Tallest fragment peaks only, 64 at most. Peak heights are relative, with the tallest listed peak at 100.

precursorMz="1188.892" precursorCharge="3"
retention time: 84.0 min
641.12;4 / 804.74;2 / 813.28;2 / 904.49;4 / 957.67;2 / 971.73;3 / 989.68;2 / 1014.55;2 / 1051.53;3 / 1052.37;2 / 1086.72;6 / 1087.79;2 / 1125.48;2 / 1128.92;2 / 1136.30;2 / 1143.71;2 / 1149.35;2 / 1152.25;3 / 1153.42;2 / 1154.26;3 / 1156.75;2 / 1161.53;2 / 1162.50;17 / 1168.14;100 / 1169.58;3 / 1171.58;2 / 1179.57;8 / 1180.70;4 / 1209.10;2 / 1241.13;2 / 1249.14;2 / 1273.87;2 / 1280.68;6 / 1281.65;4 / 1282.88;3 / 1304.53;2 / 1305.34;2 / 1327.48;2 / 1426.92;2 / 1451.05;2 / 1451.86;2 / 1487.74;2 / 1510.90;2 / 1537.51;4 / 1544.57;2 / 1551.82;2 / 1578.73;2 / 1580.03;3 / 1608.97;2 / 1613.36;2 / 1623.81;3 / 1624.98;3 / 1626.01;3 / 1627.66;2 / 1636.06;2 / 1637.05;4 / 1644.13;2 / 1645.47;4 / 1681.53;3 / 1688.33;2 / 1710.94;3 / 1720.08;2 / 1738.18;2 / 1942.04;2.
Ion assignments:
| m/z | ion |
|---|---|
| 1280.68 | y10 |
| 971.73 | y17++ |
| 904.49 | b7 |
| 1051.53 | b8 |
| 1179.57 | b9 |
| 1623.81 | b13 |
| 1086.72 | b19++ |
| 1161.53 | b9-H2O |
| 1162.50 | b9-NH3 |
| 1578.73 | b27-H2O++ |
| 1052.37 | b8 13C |
| 1180.70 | b9 13C |
| 1281.65 | y10 13C |
| 1624.98 | b13 13C |
Best candidate: FRC(cam)PETLFQPSFIGM(ox)ESAGIHE(cam)TTYNSIMK (confidence 0.20); alternatively FRC(cam)PETLFQPSFIGM(ox)ESAGIH(cam)ETTYNSIMK (confidence 0.15); alternatively something else (confidence 0.65)
Measured neutral mass: 3563.654 Da

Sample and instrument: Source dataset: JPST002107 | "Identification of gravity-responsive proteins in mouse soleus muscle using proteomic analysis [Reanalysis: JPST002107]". Source organism: Mus musculus. Sample details: strain: C57BL/6J; material: soleus muscle; treatment: hypergravity. Digestion protease: trypsin. Measured on LTQ Orbitrap Elite. Fragments were measured at unit resolution, so match them within 0.5 m/z.